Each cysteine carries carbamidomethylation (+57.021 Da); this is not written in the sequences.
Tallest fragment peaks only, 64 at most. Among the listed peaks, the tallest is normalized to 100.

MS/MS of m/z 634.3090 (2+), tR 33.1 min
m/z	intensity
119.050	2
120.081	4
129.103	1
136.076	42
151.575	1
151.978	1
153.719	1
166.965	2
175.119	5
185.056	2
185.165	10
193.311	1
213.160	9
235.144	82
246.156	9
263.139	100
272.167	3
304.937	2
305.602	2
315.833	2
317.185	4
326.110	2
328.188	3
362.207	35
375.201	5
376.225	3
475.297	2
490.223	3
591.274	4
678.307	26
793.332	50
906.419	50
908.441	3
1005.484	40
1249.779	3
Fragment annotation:
175.12  y1 +R
246.16  y2 +A
375.20  y3 +E
490.22  y4 +D
591.27  y5 +T
678.31  y6 +S
793.33  y7 +D
906.42  y8 +L
1005.48  y9 +V
263.14  b2 +VY
362.21  b3 +V
475.30  b4 +L
235.14  a2
185.17  internal VL-CO
213.16  internal VL
328.19  internal VLD
376.23  internal YVL
136.08  imm. Y
Hits:
- VYVLDSTDEAR	99%
Modified residues: none
Formula: C54H86N14O21
Theoretical neutral mass: 1266.6092 Da
Explained intensity: 93%
Bonds covered: 9 of 10
Source protein: ADP-ribosylation factor-like protein 11 (ARL11, Q969Q4)
Residues: 85-95
Protein's organism: Homo sapiens
Neutral mass: 1266.603 Da

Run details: The sample analysed here came from Homo sapiens. Fragment ions were generated by HCD.